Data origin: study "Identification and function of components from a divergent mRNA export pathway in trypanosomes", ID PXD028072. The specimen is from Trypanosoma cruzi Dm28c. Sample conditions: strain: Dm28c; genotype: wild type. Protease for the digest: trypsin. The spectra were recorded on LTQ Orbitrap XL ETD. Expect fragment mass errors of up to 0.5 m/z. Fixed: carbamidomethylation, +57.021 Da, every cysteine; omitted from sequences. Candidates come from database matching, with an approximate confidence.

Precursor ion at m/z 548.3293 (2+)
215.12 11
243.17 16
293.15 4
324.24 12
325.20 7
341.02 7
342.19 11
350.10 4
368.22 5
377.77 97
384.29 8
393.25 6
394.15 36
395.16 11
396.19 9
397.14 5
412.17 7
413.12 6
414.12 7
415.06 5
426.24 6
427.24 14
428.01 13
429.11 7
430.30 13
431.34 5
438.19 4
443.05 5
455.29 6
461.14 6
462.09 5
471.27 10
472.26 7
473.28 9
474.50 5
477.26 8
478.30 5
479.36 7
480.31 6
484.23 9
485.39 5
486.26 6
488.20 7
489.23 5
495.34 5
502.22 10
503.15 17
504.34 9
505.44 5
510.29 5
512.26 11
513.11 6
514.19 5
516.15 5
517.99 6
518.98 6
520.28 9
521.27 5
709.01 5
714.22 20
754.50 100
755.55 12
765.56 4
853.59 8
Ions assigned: 430.30 -> y4, 754.50 -> y8, 377.77 -> y8²⁺, 853.59 -> y9, 427.24 -> y9²⁺, 243.17 -> b2, 342.19 -> b3, 324.24 -> b3-H2O, 215.12 -> a2, 431.34 -> y4 iso1, 755.55 -> y8 iso1
Best hit: EIVPGGLALAR
Match probability: 90%
Mods: none | Chemical formula: C49H86N14O14 | Error: -0.7 ppm | Matched intensity: 43% | Backbone bonds with an ion: 3 of 10 | Source protein: U-box domain protein (TCDM_03040, V5DLG6) | Position in protein: 411-421 | Taxon: Trypanosoma cruzi